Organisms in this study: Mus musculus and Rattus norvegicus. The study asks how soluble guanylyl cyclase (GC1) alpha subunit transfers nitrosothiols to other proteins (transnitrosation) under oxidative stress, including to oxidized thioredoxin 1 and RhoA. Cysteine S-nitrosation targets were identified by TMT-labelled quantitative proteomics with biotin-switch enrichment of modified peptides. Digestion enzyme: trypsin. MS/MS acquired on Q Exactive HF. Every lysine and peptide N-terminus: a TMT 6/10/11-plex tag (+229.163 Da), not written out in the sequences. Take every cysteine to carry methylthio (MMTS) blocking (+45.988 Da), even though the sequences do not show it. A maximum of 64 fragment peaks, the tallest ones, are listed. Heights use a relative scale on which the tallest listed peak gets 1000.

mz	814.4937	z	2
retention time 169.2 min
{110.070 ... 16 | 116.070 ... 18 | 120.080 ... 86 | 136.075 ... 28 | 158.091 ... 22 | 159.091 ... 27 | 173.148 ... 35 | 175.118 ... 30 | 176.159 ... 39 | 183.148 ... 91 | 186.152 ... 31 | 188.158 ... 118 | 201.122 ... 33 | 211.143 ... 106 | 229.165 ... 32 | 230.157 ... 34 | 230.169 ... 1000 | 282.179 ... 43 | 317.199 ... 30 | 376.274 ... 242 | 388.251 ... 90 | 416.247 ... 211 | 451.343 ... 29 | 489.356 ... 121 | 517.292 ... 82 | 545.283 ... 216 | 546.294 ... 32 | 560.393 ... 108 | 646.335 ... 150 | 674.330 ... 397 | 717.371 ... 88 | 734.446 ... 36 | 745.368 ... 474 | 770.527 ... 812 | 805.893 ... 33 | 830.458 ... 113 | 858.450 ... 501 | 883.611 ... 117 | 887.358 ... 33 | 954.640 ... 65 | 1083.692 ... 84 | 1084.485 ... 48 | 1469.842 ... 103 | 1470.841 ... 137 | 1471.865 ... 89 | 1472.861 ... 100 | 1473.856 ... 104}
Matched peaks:
y1 +K: 376.274
y2 +L: 489.356
y3 +A: 560.393
y5 +PL: 770.527
y6 +I: 883.611
y7 +A: 954.640
y8 +E: 1083.692
b1 +W: 416.247
b3 +EE: 674.330
b4 +A: 745.368
b5 +I: 858.450
a1: 388.251
a2: 517.292
a3: 646.335
a4: 717.371
a5: 830.458
int(IP-CO): 183.148
int(IP): 211.143
int(AIP): 282.179
imm. W: 159.091
intact tag: 230.169
Interpretation: WEEAIPLALK (0.99)
Molecular formula: C72[13C]8H128N14[15N]2O19
Calculated monoisotopic mass: 1626.9751 Da
Precursor error: -1.4 ppm
Bond coverage: 8 of 9
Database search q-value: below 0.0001